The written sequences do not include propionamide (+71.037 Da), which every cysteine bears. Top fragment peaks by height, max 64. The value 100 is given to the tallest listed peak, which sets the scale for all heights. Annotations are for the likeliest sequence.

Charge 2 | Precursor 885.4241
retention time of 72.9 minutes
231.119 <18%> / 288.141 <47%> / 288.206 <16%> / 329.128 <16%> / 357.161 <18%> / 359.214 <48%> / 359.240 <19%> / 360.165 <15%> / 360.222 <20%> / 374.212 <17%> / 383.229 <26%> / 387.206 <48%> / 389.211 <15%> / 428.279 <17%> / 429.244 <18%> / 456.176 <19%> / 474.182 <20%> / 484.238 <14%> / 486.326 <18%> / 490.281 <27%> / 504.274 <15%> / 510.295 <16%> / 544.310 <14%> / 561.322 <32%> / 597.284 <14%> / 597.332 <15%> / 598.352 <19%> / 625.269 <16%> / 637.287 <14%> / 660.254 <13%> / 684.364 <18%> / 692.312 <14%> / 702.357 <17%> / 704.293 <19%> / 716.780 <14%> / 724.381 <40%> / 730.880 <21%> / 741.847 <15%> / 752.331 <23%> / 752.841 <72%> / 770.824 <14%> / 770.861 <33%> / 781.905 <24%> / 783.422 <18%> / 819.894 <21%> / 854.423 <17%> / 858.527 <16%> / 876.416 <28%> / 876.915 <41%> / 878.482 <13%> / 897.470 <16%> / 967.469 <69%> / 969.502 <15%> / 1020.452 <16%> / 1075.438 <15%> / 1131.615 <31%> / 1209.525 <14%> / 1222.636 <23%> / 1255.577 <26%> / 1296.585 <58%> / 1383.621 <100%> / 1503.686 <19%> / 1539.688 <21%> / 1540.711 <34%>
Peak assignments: [(231.119, "b2"), (288.141, "b3"), (288.206, "y2"), (359.214, "a4"), (359.240, "y3"), (387.206, "b4"), (484.238, "y8^2"), (490.281, "y4"), (561.322, "y5"), (692.312, "y12^2"), (704.293, "b7"), (724.381, "y6"), (741.847, "y13^2"), (819.894, "y15^2"), (876.416, "prec-18^2"), (876.915, "prec-18^2 M+1"), (967.469, "y8"), (1209.525, "b11"), (1296.585, "y11"), (1383.621, "y12")]
What it could be:
  MVGVSDDVNEYAMALR (very high)
Modified residues: none; Formula: C74H120N20O26S2; Backbone bonds with an ion: 12 of 15; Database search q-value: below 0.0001; Organism: Homo sapiens
Further peaks fit a co-eluting peptide: TVSLLDENNVSSYLSK, charge 2, m/z 884.96; its peaks: y4 510.295, y7 783.422, y8 897.470, y11 1255.577

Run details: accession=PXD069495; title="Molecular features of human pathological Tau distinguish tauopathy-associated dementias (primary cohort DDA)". The sample comes from Homo sapiens. Recorded for this sample: material: cerebral cortex; clinical group: Alzheimer disease; extract: sarkosyl-insoluble fraction. Proteolysis was carried out with trypsin. The instrument in this experiment was timsTOF Pro.